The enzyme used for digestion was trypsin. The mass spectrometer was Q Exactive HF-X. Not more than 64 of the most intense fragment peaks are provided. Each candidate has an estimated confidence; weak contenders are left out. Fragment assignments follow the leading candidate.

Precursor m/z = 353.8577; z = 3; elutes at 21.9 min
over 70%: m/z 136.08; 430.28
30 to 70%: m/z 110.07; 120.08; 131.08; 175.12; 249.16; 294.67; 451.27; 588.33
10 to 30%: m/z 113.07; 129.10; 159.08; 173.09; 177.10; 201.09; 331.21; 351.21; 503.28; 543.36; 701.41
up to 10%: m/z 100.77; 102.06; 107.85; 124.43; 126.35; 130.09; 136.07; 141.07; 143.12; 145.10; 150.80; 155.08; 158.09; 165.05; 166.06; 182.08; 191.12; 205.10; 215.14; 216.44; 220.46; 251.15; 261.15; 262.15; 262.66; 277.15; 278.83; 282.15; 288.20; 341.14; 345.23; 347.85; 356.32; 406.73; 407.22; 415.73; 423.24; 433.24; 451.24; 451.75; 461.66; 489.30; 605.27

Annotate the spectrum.
175.12 y1 +R | 288.20 y2 +L | 451.27 y3 +Y | 588.33 y4 +H | 294.67 y4++ | 701.41 y5 +L | 351.21 y5++ | 415.73 y6++ +E | 159.08 b2 +GT | 158.09 y1-NH3 | 406.73 y6-H2O++ | 141.07 b2-H2O | 341.14 b4-H2O | 131.08 a2 | 347.85 parent-H2O+++ | 145.10 int(TA-CO) | 155.08 int(TA-H2O) | 173.09 int(TA) | 201.09 int(AE) | 249.16 int(YL-CO) | 251.15 int(LH) | 277.15 int(YL) | 102.06 imm(E) | 110.07 imm(H) | 136.08 imm(Y) | 407.22 y6-H2O++ isotope

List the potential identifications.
{"GTAELHYLR": "99%"}

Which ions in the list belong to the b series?
b2.